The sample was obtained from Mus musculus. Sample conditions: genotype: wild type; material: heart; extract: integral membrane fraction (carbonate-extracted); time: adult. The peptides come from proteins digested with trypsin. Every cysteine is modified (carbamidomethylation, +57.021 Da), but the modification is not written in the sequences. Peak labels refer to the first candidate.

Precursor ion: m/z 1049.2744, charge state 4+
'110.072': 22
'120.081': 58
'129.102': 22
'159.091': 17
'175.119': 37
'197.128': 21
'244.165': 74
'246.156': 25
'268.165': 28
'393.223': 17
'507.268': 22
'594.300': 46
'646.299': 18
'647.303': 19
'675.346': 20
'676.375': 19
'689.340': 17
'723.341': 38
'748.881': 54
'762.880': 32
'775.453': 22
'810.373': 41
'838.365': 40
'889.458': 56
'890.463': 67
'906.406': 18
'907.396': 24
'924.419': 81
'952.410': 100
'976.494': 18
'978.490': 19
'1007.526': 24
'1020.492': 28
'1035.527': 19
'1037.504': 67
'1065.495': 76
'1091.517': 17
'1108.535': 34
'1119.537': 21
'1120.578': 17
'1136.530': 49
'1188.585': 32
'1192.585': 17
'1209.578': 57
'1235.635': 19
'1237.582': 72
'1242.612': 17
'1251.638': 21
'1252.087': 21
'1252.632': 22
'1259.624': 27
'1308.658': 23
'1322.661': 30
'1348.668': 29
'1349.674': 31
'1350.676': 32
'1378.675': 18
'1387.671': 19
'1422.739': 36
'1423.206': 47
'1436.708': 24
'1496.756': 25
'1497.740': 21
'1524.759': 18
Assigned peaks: 175.119 y1 +R | 246.156 y2 +A | 393.223 y3 +F | 507.268 y4 +N | 594.300 y5 +S | 723.341 y6 +E | 810.373 y7 +S | 924.419 y8 +N | 1037.504 y9 +L | 1108.535 y10 +A | 1209.578 y11 +T | 1322.661 y12 +I | 1423.206 y26^2 | 676.375 b7 | 775.453 b8 +V | 1007.526 b10 +TM | 1235.635 b12 +LD | 1349.674 b13 +N | 675.346 b13^2 | 1496.756 b14 +F | 748.881 b14^2 | 1436.708 b27^2 | 906.406 y8-H2O | 907.396 y8-NH3 | 1091.517 y10-NH3 | 1192.585 b22-H2O^2 | 110.072 immonium H | 120.081 immonium F | 1350.676 b13 isotope
ID: AALPSHVVTMLDNFPTNLHPMS(+27.99)QLSAAITALNSESNFAR (confidence 30%) or AALPSHVVTMLDNFPTNLHPMSQLS(+27.99)AAITALNSESNFAR (confidence 30%) or AALPSHVVTMLDNFPT(+27.99)NLHPMSQLSAAITALNSESNFAR (confidence 15%) or none of these (confidence 25%)
Too few site-determining ions to place the modification firmly.